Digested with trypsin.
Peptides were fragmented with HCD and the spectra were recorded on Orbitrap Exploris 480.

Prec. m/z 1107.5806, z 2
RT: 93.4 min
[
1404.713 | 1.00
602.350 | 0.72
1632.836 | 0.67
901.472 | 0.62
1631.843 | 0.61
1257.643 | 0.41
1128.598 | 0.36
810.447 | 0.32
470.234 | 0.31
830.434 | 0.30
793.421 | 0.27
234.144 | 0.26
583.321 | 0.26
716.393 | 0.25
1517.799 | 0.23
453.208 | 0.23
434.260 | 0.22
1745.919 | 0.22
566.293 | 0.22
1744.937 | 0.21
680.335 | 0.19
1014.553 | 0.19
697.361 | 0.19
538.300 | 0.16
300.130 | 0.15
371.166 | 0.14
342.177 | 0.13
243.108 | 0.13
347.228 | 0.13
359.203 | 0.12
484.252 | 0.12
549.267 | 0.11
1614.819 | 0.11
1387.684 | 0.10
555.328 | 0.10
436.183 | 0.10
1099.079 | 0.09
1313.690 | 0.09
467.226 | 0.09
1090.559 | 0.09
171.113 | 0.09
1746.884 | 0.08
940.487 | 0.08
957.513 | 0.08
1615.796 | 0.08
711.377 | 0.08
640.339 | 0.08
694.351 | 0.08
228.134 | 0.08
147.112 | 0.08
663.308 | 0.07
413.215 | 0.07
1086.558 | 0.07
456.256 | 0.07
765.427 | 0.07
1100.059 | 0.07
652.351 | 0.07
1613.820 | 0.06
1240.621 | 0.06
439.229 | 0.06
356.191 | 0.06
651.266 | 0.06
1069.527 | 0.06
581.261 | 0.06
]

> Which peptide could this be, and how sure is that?
* VAGNQINIFENIANNPASLSK	confident

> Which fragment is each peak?
- 147.112: y1
- 234.144: y2
- 347.228: y3
- 434.260: y4
- 602.350: y6
- 716.393: y7
- 830.434: y8
- 901.472: y9
- 1014.553: y10
- 1128.598: y11
- 1257.643: y12
- 1404.713: y13
- 1517.799: y14
- 1631.843: y15
- 171.113: b2
- 228.134: b3
- 342.177: b4
- 470.234: b5
- 583.321: b6
- 697.361: b7
- 810.447: b8
- 957.513: b9
- 1086.558: b10
- 1313.690: b12
- 1240.621: y12-NH3
- 1387.684: y13-NH3
- 694.351: y13-NH3²⁺
- 1613.820: y15-H2O
- 1614.819: y15-NH3
- 453.208: b5-NH3
- 566.293: b6-NH3
- 680.335: b7-NH3
- 793.421: b8-NH3
- 940.487: b9-NH3
- 1069.527: b10-NH3
- 555.328: a6
- 243.108: NQ internal
- 300.130: GNQ internal
- 356.191: NQI internal
- 371.166: AGNQ internal
- 413.215: GNQI internal
- 1632.836: y15 iso1